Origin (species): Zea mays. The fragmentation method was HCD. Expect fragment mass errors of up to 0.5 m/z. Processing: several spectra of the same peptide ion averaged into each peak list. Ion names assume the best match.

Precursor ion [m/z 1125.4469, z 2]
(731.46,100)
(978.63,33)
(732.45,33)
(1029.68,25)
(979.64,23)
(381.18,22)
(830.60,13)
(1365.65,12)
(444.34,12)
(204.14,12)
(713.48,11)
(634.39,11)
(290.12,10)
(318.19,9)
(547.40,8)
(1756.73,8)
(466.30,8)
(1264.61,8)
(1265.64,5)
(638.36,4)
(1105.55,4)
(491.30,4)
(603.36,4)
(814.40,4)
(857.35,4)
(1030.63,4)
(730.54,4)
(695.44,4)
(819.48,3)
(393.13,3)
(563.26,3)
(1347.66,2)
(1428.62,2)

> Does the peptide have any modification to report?
The answer is yes: carbamidomethylation on C2, carbamidomethylation on C5, carbamidomethylation on C6, carbamidomethylation on C9 and carbamidomethylation on C11.

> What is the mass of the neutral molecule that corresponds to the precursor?
Taking the proton mass 1.00728 off the m/z and then multiplying by 2 gives 2248.879 Da.

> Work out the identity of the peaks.
731.46 y(8), 732.45 y(8) iso1, 381.18 b(3), 830.60 y(9), 1365.65 y(13), 713.48 y(8)-H2O, 634.39 y(7), 318.19 y(3), 547.40 y(6), 1756.73 y(16), 466.30 a(4), 1264.61 y(12), 1265.64 y(12) iso1, 814.40 b(6), 857.35 a(7), 1347.66 y(13)-H2O

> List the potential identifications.
1. YC(+57.02)GIC(+57.02)C(+57.02)ATC(+57.02)NC(+57.02)VPSGTAGNK (confidence 0.99)

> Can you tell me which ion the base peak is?
m/z 731.46 represents y(8), namely the last 8 residues (PSGTAGNK), charge 1+.

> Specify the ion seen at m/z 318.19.
The peak at m/z 318.19 is the ion y(3), which here means the last 3 residues (GNK), charge 1+.

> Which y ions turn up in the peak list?
y3, y6, y7, y8, y9, y12, y13 and y16.

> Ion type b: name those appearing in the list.
b3 and b6.